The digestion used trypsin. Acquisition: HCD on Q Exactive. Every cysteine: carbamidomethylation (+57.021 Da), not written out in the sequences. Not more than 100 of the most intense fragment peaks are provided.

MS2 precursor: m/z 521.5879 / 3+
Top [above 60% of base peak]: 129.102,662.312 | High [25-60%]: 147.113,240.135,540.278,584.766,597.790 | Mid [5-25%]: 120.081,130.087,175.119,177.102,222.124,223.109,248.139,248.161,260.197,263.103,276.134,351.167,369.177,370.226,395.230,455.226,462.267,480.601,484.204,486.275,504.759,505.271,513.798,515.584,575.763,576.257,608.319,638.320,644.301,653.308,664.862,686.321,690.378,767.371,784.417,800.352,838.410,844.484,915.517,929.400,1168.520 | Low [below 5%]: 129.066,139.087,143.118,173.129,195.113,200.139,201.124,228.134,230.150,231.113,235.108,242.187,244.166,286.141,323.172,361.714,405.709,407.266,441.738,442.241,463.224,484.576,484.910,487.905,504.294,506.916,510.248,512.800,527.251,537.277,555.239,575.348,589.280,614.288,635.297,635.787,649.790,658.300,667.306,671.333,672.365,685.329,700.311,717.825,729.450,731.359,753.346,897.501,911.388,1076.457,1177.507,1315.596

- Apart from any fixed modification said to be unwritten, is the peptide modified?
  Yes, it bears cyclisation to pyroglutamate on the N-terminus.

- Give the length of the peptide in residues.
  Residue count: 13.

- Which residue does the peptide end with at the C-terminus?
  That is lysine (K).

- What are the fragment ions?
  120.081 Imm-F
129.102 y1-H2O
130.087 y1-NH3
147.113 y1
222.124 b2-H2O
223.109 b2-NH3
230.150 y2-H2O
235.108 int. DF-CO
240.135 b2
248.161 y2
263.103 int. DF
286.141 int. DAV
351.167 b3-H2O
369.177 b3
395.230 y3
405.709 b7 2+
442.241 int. DAVR
455.226 y7 2+
463.224 b8 2+
484.204 b4
484.576 y12 3+
484.910 y12 3+ M+1
504.759 y8 2+
515.584 p-H2O 3+
527.251 b9 2+
540.278 y9 2+
555.239 b5
575.763 b10-H2O 2+
576.257 b10-NH3 2+
584.766 b10 2+
589.280 y10-NH3 2+
597.790 y10 2+
638.320 y5
649.790 b11-NH3 2+
653.308 y11-H2O 2+
658.300 b11 2+
662.312 y11 2+
700.311 b12-NH3 2+
753.346 y6
1168.520 b10
1315.596 b11

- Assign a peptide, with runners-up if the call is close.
  [-17.0265]-QKEDAVRDQDFTK [99%]